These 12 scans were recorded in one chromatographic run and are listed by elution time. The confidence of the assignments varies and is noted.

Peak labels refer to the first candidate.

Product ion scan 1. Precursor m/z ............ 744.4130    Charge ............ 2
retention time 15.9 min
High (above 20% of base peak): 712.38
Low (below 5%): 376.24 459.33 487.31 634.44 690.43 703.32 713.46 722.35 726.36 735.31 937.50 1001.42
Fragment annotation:
  376.24 y1 +K[+229.1629]
  459.33 a3
Interpretation: [+229.1629]-TGVFTTM[+15.9949]EK[+229.1629]
Posterior probability: 0.90
Other possibilities: nothing close
Matched intensity: 2% | Observed mass: 1486.811 Da

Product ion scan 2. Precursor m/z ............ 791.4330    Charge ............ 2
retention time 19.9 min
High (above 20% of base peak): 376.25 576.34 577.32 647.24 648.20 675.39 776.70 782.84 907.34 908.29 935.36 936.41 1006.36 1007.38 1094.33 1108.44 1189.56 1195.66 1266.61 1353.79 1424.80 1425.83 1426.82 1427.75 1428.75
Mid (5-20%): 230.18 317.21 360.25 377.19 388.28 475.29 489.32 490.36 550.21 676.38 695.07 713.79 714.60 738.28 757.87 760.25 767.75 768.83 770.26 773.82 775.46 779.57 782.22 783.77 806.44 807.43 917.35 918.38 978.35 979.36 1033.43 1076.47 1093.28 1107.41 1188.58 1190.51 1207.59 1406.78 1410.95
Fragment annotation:
  376.25 y1 +K[+229.1629]
  489.32 y2 +L
  576.34 y3 +S
  675.39 y4 +V
  806.44 y5 +M
  935.36 y6 +E
  1107.41 y8 +GD
  317.21 b1 +[+229.1629]-S
  388.28 b2 +A
  475.29 b3 +S
  647.24 b5 +GD
  907.34 b7 +EM
  1006.36 b8 +V
  918.38 y6-NH3
  1033.43 y7-NH3
  1188.58 b10-H2O
  360.25 a2
  978.35 a8
  782.84 precursor-H2O++
  377.19 y1 13C
  490.36 y2 13C
Interpretation: [+229.1629]-SASGDEMVSLK[+229.1629]
Posterior probability: 0.99
Other possibilities: nothing close
Matched intensity: 37% | Observed mass: 1580.851 Da

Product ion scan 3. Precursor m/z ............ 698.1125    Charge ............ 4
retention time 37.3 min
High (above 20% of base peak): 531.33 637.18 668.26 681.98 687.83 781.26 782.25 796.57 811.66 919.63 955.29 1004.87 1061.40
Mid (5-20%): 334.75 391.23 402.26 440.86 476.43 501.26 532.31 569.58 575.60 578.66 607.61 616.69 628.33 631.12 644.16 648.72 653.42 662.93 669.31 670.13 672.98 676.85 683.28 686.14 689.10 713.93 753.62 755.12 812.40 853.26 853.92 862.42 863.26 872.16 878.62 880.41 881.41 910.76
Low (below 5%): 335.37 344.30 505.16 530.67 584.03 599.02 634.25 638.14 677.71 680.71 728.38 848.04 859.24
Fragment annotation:
  402.26 y3 +VQR
  531.33 y4 +E
  668.26 y5 +H
  334.75 y5++
  781.26 y6 +I
  391.23 y6++
  880.41 y7 +V
  440.86 y7++
  713.93 y12++
  644.16 y16+++
  859.24 b6
  681.98 b10++
  812.40 b12++ +PY
  919.63 b14++ +TN
  955.29 b15++ +A
  1004.87 b16++ +V
  1061.40 b17++ +I
  753.62 b18+++ +H
  796.57 b19+++ +E
  872.16 b21+++ +VQ
  476.43 y8++ or y12+++
  862.42 b13++ or y7-H2O
  532.31 y4 13C
  669.31 y5 13C
  782.25 y6 13C
  881.41 y7 13C
Interpretation: [+229.1629]-QVSLSDRESMPYTNAVIHEVQR selected as M+1
Posterior probability: 0.98
Other possibilities: nothing close
Matched intensity: 66% | Observed mass: 2788.421 Da (M+1 peak)

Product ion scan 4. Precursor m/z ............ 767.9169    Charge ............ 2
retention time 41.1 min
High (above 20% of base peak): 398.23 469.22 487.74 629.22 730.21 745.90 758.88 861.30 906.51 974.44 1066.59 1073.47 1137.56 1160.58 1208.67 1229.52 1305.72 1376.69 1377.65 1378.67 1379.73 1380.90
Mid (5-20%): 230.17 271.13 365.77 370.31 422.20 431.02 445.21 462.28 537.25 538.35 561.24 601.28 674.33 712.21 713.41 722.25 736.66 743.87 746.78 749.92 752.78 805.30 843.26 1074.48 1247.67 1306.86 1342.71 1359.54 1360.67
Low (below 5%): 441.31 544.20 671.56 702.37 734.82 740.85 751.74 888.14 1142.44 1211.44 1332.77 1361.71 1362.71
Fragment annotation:
  462.28 y4
  561.24 y5 +V
  674.33 y6 +L
  805.30 y7 +M
  906.51 y8 +T
  1066.59 y9 +C[+57.0215]
  1137.56 y10 +A
  1208.67 y11 +A
  398.23 b2 +[+229.1629]-PA
  469.22 b3 +A
  629.22 b4 +C[+57.0215]
  730.21 b5 +T
  861.30 b6 +M
  974.44 b7 +L
  1073.47 b8 +V
  1160.58 b9 +S
  1247.67 b10 +S
  1360.67 b11 +L
  271.13 y2-NH3
  445.21 y4-NH3
  544.20 y5-NH3
  712.21 b5-H2O
  843.26 b6-H2O
  1142.44 b9-H2O
  1229.52 b10-H2O
  1342.71 b11-H2O
  370.31 a2
  441.31 a3
  601.28 a4
  702.37 a5
  1332.77 a11
  758.88 precursor-H2O++
  713.41 b5-H2O 13C
  1074.48 b8 13C
  1361.71 b11 13C
Interpretation: [+229.1629]-PAAC[+57.0215]TMLVSSLR
Posterior probability: 0.99
Other possibilities: nothing close
Matched intensity: 57% | Observed mass: 1533.819 Da

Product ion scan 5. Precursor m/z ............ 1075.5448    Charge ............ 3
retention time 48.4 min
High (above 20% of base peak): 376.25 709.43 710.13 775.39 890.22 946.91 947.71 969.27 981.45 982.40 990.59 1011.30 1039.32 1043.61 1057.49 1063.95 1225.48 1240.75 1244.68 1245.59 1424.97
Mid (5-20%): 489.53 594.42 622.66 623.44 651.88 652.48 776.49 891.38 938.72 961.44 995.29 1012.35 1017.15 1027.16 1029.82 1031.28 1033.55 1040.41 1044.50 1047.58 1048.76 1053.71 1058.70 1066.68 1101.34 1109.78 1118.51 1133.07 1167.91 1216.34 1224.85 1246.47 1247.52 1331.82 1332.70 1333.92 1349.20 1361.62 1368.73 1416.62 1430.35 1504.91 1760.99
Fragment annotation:
  376.25 y1 +K[+229.1629]
  775.39 y5
  890.22 y6 +D
  1244.68 y9 +PWA
  1331.82 y10 +S
  594.42 b6++
  651.88 b7++ +D
  709.43 b8++ +D
  946.91 b12++
  990.59 b13++ +S
  1039.32 b14++ +P
  1167.91 b16++ +WA
  1225.48 b17++ +D
  1424.97 b21++
  981.45 b13-H2O++
  961.44 y7 or y15++
  776.49 y5 13C
  891.38 y6 13C
Interpretation: [+229.1629]-K[+229.1629]LEENDDDSC[+57.0215]LN[+0.9840]SPWADNTALK[+229.1629] selected as M+1
Posterior probability: 0.85
Other possibilities: something else, 0.15
Matched intensity: 36% | Observed mass: 3223.613 Da (M+1 peak)

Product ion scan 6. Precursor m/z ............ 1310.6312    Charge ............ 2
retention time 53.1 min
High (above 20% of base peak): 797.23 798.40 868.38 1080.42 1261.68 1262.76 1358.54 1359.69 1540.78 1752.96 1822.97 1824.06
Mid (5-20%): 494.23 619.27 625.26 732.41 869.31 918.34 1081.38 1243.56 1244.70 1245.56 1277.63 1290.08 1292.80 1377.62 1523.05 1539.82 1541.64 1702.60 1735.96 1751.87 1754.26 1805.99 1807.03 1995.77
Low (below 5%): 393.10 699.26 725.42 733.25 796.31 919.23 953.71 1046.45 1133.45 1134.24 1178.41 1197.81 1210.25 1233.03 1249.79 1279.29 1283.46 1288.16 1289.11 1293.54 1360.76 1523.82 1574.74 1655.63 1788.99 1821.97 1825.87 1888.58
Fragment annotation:
  619.27 y3 +NEK[+229.1629]
  732.41 y4 +L
  918.34 y5 +W
  1046.45 y6 +Q
  1133.45 y7 +S
  1262.76 y8 +Q[+0.9840]
  1377.62 y9 +D
  1540.78 y10 +Y
  1655.63 y11 +D
  1752.96 y12 +P
  1824.06 y13 +A
  1995.77 y15 +GD
  393.10 b1 +[+229.1629]-Y
  494.23 b2 +T
  625.26 b3 +M
  797.23 b5 +GD
  868.38 b6 +A
  1080.42 b8 +PD
  1243.56 b9 +Y
  1358.54 b10 +D
  1574.74 b12 +Q[+0.9840]S
  1702.60 b13 +Q
  1888.58 b14 +W
  1244.70 y8-H2O
  1805.99 y13-H2O
  733.25 y4 13C
  798.40 b5 13C
  869.31 b6 13C
  919.23 y5 13C
  1081.38 b8 13C
  1359.69 b10 13C
  1541.64 y10 13C
  1807.03 y13-H2O 13C
Interpretation: [+229.1629]-YTMGDAPDYDQ[+0.9840]SQWLNEK[+229.1629]
Posterior probability: 0.85
Other possibilities: something else, 0.15
Matched intensity: 75% | Observed mass: 2619.248 Da

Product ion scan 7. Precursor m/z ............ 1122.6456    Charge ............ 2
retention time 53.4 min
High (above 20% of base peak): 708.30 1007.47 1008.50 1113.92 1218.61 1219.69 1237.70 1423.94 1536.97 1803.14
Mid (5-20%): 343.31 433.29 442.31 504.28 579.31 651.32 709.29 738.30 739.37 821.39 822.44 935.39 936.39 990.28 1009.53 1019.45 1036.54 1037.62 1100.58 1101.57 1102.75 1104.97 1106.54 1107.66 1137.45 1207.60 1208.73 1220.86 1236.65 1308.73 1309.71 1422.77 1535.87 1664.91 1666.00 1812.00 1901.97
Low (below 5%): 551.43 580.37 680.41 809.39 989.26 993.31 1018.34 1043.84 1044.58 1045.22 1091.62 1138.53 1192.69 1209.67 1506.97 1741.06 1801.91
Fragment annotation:
  433.29 y2 +GK[+229.1629]
  504.28 y3 +A
  651.32 y4 +F
  738.30 y5 +S
  809.39 y6 +A
  1007.47 y8 +PT
  1106.54 y9 +V
  1207.60 y10 +T
  1308.73 y11 +T
  1422.77 y12 +N
  1535.87 y13 +L
  1664.91 y14 +E
  1801.91 y15 +H
  343.31 b1 +[+229.1629]-I
  442.31 b2 +V
  579.31 b3 +H
  708.30 b4 +E
  821.39 b5 +L
  935.39 b6 +N
  1036.54 b7 +T
  1137.45 b8 +T
  1236.65 b9 +V
  1019.45 b7-NH3
  1218.61 b9-H2O
  1219.69 b9-NH3
  551.43 a3
  680.41 a4
  580.37 b3 13C
  709.29 b4 13C
  739.37 y5 13C
  822.44 b5 13C
  1037.62 b7 13C
  1138.53 b8 13C
  1220.86 b9-NH3 13C
  1309.71 y11 13C
Interpretation: [+229.1629]-IVHELNTTVPTASFAGK[+229.1629] selected as M+1
Posterior probability: 0.98
Other possibilities: nothing close
Matched intensity: 53% | Observed mass: 2243.277 Da (M+1 peak)

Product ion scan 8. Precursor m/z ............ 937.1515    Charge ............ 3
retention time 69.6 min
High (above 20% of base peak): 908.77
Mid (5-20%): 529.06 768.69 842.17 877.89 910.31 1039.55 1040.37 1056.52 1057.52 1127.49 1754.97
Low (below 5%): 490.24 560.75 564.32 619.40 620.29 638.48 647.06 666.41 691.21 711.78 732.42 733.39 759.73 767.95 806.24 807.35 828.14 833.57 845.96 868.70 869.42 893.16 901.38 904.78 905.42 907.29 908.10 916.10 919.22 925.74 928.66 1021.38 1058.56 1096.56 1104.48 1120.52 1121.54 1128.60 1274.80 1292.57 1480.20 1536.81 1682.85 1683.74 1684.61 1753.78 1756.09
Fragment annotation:
  490.24 y2 +NK[+229.1629]
  619.40 y3 +E
  732.42 y4 +L
  1056.52 y7 +PNI
  529.06 y7++
  1127.49 y8 +A
  1120.52 b8
  560.75 b8++
  842.17 b14++
  1753.78 b15 +A
  877.89 b15++
  925.74 b16++ +P
  733.39 y4 13C
  1057.52 y7 13C
  1121.54 b8 13C
  1128.60 y8 13C
Interpretation: [+229.1629]-YGK[+42.0106]DATNVGDEGGFAPNILENK[+229.1629]
Posterior probability: 0.90
Other possibilities: nothing close
Matched intensity: 34% | Observed mass: 2808.433 Da

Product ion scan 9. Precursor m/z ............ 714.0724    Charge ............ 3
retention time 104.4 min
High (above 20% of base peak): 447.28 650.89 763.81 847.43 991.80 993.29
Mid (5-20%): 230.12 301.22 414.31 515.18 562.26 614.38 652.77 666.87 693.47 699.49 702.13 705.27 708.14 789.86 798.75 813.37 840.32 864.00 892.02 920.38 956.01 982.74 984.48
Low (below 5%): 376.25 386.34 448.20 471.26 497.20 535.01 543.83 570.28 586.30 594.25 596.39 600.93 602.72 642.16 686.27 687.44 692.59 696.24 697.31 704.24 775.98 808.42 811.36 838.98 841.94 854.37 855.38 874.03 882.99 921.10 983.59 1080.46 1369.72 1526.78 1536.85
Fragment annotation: none
Interpretation: unidentified
Observed mass: 2139.195 Da

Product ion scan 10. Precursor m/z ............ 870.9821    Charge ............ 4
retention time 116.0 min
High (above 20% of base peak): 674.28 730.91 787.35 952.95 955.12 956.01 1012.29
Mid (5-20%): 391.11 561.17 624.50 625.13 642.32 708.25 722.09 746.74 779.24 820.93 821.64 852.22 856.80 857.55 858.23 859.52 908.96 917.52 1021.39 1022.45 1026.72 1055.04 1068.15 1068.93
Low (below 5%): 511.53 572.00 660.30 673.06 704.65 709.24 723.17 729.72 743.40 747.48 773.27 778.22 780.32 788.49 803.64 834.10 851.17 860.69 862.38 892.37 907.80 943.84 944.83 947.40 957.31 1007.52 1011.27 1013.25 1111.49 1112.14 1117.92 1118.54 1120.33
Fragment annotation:
  856.80 y15++
  955.12 y17++ +PV
  1068.15 y19++ +IL
  779.24 b5
  1118.54 b9
  674.28 b11++ +EV
  730.91 b12++ +I
  787.35 b13++ +L
  780.32 b5 13C
Interpretation: [+229.1629]-HIADLAGNPEVILPVPAFNVIN[+0.9840]GGSHAGNK[+229.1629]
Posterior probability: 0.35
Other possibilities: [+229.1629]-HIADLAGNPEVILPVPAFNVINGGSHAGN[+0.9840]K[+229.1629], 0.30; something else, 0.35
These differ only in where the modification sits.
Observed mass: 3479.899 Da

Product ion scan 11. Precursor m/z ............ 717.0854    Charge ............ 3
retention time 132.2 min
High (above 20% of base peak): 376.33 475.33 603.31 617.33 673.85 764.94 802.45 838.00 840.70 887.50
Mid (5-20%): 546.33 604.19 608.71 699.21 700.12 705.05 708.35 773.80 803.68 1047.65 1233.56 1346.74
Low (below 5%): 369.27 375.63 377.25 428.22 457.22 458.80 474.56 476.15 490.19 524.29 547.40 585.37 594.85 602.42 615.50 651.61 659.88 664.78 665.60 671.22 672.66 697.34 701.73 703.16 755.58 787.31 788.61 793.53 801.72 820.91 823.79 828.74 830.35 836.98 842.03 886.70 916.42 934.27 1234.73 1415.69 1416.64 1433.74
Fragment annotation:
  376.33 y1 +K[+229.1629]
  475.33 y2 +V
  546.33 y3 +A
  603.31 y4 +G
  490.19 b2 +[+229.1629]-IF
  934.27 b6
  1047.65 b7 +L
  524.29 b7++
  1233.56 b8 +W
  617.33 b8++
  1346.74 b9 +I
  673.85 b9++
  1433.74 b10 +S
  802.45 b12++ +LG
  838.00 b13++ +A
  887.50 b14++ +V
  585.37 y4-H2O
  664.78 b9-H2O++
  1415.69 b10-H2O
  708.35 b10-H2O++
  793.53 b12-H2O++
  377.25 y1 13C
  476.15 y2 13C
  547.40 y3 13C
  1234.73 b8 13C
  1416.64 b10-H2O 13C
Interpretation: [+229.1629]-IFNTN[+0.9840]NLWISLGAVK[+229.1629]
Posterior probability: 0.40
Other possibilities: [+229.1629]-IFNTNN[+0.9840]LWISLGAVK[+229.1629], 0.35; [+229.1629]-IFN[+0.9840]TNNLWISLGAVK[+229.1629], 0.25
These differ only in where the modification sits.
Observed mass: 2148.234 Da

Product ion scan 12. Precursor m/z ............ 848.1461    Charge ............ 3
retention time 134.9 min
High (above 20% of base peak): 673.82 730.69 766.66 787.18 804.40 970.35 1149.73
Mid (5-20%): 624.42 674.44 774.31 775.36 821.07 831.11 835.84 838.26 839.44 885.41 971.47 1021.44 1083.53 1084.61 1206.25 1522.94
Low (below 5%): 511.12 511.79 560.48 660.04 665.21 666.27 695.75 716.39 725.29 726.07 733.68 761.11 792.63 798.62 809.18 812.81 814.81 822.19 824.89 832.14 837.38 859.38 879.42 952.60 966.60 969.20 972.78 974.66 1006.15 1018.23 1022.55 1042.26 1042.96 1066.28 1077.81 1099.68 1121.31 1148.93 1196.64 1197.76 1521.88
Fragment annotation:
  774.31 y7
  970.35 y9 +PV
  1083.53 y10 +L
  1196.64 y11 +I
  666.27 b4
  1021.44 b8
  624.42 b10++ +PE
  673.82 b11++ +V
  730.69 b12++ +I
  787.18 b13++ +L
  885.41 b15++ +PV
  1099.68 b19++
  879.42 a7
  971.47 y9 13C
  1022.55 b8 13C
  1197.76 y11 13C
Interpretation: [+229.1629]-HIADLAGNPEVILPVPAFNVIN
Posterior probability: 0.99
Other possibilities: nothing close
Matched intensity: 55% | Observed mass: 2541.416 Da

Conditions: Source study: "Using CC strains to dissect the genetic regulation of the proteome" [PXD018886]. The analysed material came from Mus musculus. Liver lysed in urea/EPPS, reduced, alkylated, Lys-C/trypsin digested, TMT11plex labelled with pooled reference channel, basic pH reversed-phase fractionation (12 of 24 fractions), nanoLC on Accucore C18, Orbitrap Fusion Lumos SPS-MS3. Proteins were proteolysed with trypsin. Mass spectrometer Orbitrap Fusion Lumos, fragmentation CID. Fragment tolerance: 0.5 m/z.